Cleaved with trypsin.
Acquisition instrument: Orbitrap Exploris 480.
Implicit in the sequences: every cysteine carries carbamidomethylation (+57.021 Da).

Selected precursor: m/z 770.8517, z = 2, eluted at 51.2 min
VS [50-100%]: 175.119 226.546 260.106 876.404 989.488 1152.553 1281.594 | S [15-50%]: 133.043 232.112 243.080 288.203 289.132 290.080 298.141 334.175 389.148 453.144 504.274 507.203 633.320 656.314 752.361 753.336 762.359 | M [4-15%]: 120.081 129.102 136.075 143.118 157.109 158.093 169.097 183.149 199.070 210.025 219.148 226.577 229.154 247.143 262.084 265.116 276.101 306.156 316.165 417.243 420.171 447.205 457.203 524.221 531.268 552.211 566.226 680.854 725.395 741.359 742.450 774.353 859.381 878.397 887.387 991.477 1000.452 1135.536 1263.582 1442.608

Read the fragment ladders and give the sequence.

For precursor m/z 770.8517 and charge 2+: neutral mass 1539.689 Da.

The y ions, taken from the C-terminus, build up from water plus a proton (19.018):
y1 175.119: +156.101 = R
y2 288.203: +113.084 = L/I
y3 417.243: +129.040 = E
y4 504.274: +87.031 = S
y5 633.320: +129.046 = E
y6 762.359: +129.039 = E
y7 876.404: +114.045 = N
y8 989.488: +113.084 = L/I
y9 1152.553: +163.065 = Y
y10 1281.594: +129.041 = E
What is left from the last y ion to MH+: 259.10 = a gap that could be C(+57.02) + V, or M + Q

b series | from N-terminus | start H+ (1.007):
b2 260.106: +259.099 = a gap that could be C(+57.02) + V, or M + Q
b3 389.148: +129.042 = E
b4 552.211: +163.063 = Y

The steps fix <259.099>EYLNEESELR, where a mass stands for residues that they leave open. L is written for L/I.

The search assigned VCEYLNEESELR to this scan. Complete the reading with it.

VC[+57.0215] accounts for the 259.099 gap (calc. 259.099).
Peptide mass: 1539.688 Da (calculated).

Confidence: secure, 99%
Fragment ions:
876.40	y7
989.49	y8
1281.59	y10
1152.55	y9
175.12	y1
260.11	b2
389.15	b3
762.36	y6
453.14	int. CEY
290.08	int. CE
232.11	a2
633.32	y5
288.20	y2
133.04	imm C(cam)
504.27	y4
859.38	y7-17
1263.58	y10-18
262.08	int. CE-28
136.08	imm Y
158.09	y1-17
552.21	b4
157.11	y1-18
417.24	y3
566.23	int. CEYL